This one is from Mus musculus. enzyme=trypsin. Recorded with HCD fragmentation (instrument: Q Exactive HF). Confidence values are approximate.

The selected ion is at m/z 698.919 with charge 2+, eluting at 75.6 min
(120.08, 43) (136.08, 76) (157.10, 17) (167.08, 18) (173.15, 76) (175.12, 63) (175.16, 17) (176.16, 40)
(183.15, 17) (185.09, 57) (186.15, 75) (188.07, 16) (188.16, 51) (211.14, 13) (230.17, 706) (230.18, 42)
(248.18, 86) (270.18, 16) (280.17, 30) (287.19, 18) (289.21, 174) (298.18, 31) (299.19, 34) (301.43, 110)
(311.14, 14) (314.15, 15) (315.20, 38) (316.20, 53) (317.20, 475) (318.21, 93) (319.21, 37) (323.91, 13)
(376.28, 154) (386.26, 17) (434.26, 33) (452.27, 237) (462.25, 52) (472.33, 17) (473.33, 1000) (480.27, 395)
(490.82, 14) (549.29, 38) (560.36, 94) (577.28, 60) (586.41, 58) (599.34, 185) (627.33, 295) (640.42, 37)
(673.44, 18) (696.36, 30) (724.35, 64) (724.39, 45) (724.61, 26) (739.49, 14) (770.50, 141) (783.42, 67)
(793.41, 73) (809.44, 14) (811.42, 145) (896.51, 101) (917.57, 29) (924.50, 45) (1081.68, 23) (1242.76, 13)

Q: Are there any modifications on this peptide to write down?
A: Yes. Reportable: a TMT 6/10/11-plex tag on the N-terminus and a TMT 6/10/11-plex tag on K8.

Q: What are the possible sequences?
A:
1. [TMT6plex]-SYFPSIPK[TMT6plex]: 99%

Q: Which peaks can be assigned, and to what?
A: 376.28 y1, 473.33 y2, 586.41 y3, 673.44 y4, 770.50 y5, 917.57 y6, 317.20 b1, 480.27 b2, 627.33 b3, 724.39 b4, 811.42 b5, 924.50 b6, 462.25 b2-H2O, 793.41 b5-H2O, 289.21 a1, 452.27 a2, 599.34 a3, 783.42 a5, 896.51 a6, 157.10 int PS-CO, 167.08 int PS-H2O, 183.15 int IP-CO, 185.09 int PS, 211.14 int IP, 280.17 int PSI-H2O, 298.18 int PSI, 311.14 int YF, 120.08 F immonium, 136.08 Y immonium, 230.17 whole tag

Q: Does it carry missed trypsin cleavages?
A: Zero.

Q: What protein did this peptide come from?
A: Unconventional myosin-VIIa (Myo7a, P97479), residues 2051 to 2058.